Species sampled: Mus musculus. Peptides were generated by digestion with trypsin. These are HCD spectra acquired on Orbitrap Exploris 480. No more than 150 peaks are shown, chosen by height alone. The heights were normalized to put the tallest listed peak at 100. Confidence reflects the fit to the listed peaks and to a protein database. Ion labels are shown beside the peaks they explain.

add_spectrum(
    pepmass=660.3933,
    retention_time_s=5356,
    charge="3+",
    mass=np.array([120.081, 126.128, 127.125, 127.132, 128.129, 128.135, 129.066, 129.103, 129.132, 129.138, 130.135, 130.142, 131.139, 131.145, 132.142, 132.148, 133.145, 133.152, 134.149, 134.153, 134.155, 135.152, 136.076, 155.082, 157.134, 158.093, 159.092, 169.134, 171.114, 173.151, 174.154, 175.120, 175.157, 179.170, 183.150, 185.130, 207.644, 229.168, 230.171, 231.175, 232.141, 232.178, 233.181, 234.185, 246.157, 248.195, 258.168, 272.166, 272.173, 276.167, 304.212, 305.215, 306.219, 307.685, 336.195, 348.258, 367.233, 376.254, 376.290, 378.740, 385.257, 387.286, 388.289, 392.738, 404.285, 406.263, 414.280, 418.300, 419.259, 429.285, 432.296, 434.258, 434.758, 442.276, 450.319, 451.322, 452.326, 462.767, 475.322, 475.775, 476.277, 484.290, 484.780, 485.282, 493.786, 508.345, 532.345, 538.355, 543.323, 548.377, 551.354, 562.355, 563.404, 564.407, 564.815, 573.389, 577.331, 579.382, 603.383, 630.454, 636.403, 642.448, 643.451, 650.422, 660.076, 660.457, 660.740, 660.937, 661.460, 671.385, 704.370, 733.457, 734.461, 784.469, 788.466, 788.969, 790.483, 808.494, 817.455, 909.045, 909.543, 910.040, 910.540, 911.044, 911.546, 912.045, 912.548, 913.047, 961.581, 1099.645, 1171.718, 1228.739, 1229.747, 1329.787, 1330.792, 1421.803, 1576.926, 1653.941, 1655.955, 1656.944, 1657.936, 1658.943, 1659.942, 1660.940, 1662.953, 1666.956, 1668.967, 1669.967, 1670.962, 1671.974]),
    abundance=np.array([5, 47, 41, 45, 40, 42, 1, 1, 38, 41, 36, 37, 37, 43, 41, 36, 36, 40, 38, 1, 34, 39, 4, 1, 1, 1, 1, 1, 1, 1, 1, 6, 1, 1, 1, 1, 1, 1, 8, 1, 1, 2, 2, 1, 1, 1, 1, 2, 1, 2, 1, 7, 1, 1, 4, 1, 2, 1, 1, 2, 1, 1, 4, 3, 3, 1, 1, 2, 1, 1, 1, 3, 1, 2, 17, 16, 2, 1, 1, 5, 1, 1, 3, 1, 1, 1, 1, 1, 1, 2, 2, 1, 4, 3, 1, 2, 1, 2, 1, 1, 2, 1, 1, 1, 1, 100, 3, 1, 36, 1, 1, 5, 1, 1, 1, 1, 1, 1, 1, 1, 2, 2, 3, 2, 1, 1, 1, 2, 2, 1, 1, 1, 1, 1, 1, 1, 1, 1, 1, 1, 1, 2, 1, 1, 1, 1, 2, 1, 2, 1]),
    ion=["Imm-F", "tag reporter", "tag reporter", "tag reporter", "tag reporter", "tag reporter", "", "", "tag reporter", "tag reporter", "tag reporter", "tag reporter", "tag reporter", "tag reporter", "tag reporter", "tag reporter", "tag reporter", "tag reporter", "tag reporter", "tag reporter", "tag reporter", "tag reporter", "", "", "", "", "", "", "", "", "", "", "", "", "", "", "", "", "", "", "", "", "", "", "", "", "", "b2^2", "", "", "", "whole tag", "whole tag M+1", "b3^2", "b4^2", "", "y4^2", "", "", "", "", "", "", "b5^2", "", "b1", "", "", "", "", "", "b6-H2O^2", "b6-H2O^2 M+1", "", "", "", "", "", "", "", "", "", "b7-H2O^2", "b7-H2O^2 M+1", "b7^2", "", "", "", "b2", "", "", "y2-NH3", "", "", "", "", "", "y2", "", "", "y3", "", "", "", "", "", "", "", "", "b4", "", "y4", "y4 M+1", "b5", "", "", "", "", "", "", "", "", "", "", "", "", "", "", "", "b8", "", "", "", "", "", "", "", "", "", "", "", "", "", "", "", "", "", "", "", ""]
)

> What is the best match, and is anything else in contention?
* [+304.2071]-THAGLTTLFPGQK[+304.2071] 99%

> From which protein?
RNA exonuclease 1 homolog (Rexo1, Q7TT28), residues 640 to 652.

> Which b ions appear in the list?
b1, b2, b3, b4, b5, b7 and b8.